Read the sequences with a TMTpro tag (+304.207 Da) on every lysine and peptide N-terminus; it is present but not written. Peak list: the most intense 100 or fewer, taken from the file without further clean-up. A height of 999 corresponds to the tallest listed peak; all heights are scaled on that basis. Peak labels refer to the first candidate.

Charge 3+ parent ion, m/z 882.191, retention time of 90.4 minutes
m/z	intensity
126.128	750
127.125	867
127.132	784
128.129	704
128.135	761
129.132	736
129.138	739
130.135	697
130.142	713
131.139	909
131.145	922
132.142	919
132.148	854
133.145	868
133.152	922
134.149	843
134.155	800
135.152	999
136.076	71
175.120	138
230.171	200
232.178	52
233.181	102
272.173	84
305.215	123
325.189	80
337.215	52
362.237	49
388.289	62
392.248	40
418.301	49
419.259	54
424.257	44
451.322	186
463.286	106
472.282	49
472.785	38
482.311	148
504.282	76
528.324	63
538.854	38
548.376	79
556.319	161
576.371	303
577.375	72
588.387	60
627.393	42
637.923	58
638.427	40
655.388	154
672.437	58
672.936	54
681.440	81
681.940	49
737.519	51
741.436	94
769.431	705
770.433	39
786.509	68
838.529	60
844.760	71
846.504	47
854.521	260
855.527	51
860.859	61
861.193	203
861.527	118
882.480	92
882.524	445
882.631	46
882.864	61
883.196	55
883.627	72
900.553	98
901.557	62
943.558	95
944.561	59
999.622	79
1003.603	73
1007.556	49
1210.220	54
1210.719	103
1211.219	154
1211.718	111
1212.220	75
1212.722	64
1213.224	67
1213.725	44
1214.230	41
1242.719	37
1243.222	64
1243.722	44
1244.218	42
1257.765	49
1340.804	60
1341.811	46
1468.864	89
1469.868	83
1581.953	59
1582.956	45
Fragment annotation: 135.152 tag reporter, 133.152 tag reporter, 131.145 tag reporter, 132.142 tag reporter, 131.139 tag reporter, 133.145 tag reporter, 127.125 tag reporter, 132.148 tag reporter, 134.149 tag reporter, 134.155 tag reporter, 127.132 tag reporter, 128.135 tag reporter, 126.128 tag reporter, 129.138 tag reporter, 129.132 tag reporter, 130.142 tag reporter, 128.129 tag reporter, 130.135 tag reporter, 576.371 b3, 482.311 y4, 175.120 y1, 305.215 cleaved tag, 463.286 b2, 900.553 b6, 1468.864 y10-CH4SO, 272.173 y2, 1469.868 y10-CH4SO 13C, 325.189 internal PLN, 548.376 a3, 999.622 b7, 577.375 b3 13C, 786.509 b5, 901.557 b6 13C, 860.859 precursor-CH4SO+++, 1340.804 y9-CH4SO, 1581.953 y11-CH4SO, 362.237 b1, 1257.765 y8, 1341.811 y9-CH4SO 13C, 1582.956 y11-CH4SO 13C, 424.257 internal PLNV
Leading candidate: GTLPLNVIQM[Oxidation]SQQKPLPR [very strong, 99%]
Modified residues: oxidation on M10 | Bonds covered: 10 of 17 | Observed mass: 2643.551 Da | Order not fixed by the main ion series: P4-L5, I8-M10, S11-K14, P15-L16

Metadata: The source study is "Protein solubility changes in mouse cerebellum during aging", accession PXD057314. Sample from Mus musculus. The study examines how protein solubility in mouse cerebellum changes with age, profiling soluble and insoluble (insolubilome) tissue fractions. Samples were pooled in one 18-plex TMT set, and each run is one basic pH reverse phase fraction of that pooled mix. Experimental condition: run type: fraction series; material: cerebellum; fraction: 30. Digest: trypsin. Acquisition: HCD on Orbitrap Exploris 480.